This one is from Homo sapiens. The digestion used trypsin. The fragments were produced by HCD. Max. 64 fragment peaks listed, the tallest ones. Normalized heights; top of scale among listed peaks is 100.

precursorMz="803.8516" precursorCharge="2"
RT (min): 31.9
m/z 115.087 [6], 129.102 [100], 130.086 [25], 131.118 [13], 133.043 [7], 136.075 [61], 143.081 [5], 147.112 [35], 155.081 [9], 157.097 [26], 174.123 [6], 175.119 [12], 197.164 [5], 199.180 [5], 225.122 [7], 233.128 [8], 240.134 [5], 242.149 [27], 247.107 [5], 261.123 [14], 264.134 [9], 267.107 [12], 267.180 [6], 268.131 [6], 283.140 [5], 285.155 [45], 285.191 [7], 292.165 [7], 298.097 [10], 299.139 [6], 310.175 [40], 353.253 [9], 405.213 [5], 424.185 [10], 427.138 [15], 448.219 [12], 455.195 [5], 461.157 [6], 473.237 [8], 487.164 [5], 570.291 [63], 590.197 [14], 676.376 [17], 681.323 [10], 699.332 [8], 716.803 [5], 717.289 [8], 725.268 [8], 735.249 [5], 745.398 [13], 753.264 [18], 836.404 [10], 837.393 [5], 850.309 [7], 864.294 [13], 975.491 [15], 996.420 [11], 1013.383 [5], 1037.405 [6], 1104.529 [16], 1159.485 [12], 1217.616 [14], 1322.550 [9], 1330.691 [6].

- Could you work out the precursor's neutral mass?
  Using (m/z − 1.00728) × 2, the mass is 1605.689 Da.

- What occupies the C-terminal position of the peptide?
  Residue: lysine (K).

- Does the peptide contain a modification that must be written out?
  Yes, list carbamylation on the N-terminus and carbamidomethylation on C5.

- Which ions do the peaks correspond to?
  y1 147.112, y2 310.175, y3 473.237, y4 570.291, y5 699.332, y7 996.420, y8 1159.485, y9 1322.550, b1 157.097, b2 285.155, b3 448.219, b7 1037.405, y1-NH3 130.086, y2-H2O 292.165, y5-H2O 681.323, y10-H2O 2+ 716.803, y10-NH3 2+ 717.289, b2-NH3 268.131, a1 129.102, int(PY-CO) 233.128, int(PY) 261.123, int(HE) 267.107, int(C[Carbamidomethyl]H) 298.097, int(PYY) 424.185, int(C[Carbamidomethyl]HE) 427.138, int(QYY) 455.195, int(YC[Carbamidomethyl]H) 461.157, int(YYC[Carbamidomethyl]) 487.164, int(YC[Carbamidomethyl]HE) 590.197, imm(C(cam)) 133.043, imm(Y) 136.075

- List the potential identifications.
  [Carbamyl]-IQYYC[Carbamidomethyl]HEPYYK 0.99

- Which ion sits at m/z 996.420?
  The annotation at m/z 996.420 is y7, which stands for the last 7 residues (CHEPYYK), charge 1+.

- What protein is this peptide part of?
  Complement C1r subcomponent (C1R, P00736), residues 402 to 412.

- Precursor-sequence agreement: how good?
  Theoretical m/z 803.8534; mass error -2.2 ppm.

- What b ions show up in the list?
  b1, b2, b3 and b7.